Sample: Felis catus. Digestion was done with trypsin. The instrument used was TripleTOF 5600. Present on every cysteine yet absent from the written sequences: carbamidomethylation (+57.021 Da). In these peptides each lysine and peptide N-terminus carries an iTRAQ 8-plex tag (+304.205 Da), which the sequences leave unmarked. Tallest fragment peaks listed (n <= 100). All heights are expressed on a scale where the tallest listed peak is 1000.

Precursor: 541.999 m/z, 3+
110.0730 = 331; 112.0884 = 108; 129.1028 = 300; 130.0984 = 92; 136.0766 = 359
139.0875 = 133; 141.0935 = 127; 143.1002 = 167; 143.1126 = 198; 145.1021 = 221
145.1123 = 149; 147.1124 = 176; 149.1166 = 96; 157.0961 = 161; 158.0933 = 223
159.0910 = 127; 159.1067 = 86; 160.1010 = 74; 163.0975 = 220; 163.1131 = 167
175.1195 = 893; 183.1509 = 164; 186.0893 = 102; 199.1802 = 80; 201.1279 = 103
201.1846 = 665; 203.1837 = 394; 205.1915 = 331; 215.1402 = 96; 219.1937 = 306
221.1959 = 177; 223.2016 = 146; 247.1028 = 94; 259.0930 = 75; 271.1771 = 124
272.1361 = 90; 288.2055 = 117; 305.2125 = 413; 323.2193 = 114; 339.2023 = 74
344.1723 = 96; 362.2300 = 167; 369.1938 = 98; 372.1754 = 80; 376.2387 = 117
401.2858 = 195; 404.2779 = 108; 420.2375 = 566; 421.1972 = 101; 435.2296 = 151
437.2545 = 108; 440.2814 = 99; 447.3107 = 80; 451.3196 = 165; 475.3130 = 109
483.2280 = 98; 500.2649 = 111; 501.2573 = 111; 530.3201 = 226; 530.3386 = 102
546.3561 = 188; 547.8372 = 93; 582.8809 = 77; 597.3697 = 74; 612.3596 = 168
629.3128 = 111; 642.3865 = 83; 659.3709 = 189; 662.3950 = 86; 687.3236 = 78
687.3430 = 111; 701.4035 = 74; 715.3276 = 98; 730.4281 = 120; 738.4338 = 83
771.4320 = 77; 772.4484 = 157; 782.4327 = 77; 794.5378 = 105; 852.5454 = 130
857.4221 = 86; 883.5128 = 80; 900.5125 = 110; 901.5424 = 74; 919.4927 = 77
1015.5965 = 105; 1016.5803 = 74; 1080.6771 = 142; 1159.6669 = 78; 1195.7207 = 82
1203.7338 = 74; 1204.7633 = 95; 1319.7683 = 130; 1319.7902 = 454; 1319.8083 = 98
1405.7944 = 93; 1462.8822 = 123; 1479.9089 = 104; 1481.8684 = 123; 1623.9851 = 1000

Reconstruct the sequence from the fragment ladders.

With a charge of 3+, the precursor at m/z 541.999 amounts to 1622.975 Da as a neutral molecule.

Reading the y ions from the C-terminus, with water plus a proton (19.018) as the start:
y1 175.1195: +156.1017 = R
y2 288.2055: +113.0860 = L/I
y3 401.2858: +113.0803 = L/I
y4 530.3386: +129.0528 = E
y5 659.3709: +129.0323 = E
y6 772.4484: +113.0775 = L/I
y7 1204.7633: +432.3149 = K(+304.21)
From: last y ion; to: whole peptide (MH+); difference: 419.22 = D with the terminal +304.21

b ladder from the N-terminus, baseline proton = 1.007:
b1 420.2375: +419.2302 = D with the terminal +304.21
b2 852.5454: +432.3079 = K(+304.21)

The assignment is DKLEEILR, and calculation gives its mass as 1622.982 Da. These steps cannot tell L from I.

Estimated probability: 0.85
Alternatives: DKLEELIR [0.15]
Annotated peaks (first sequence):
112.0884,immonium R-NH3
158.0933,y1-NH3
175.1195,y1
271.1771,y2-NH3
288.2055,y2
305.2125,tag ion
401.2858,y3
420.2375,b1
530.3386,y4
547.8372,b4(2+)
612.3596,b5(2+)
659.3709,y5
772.4484,y6
852.5454,b2
1204.7633,y7
1319.7683,b6-NH3
1623.9851,precursor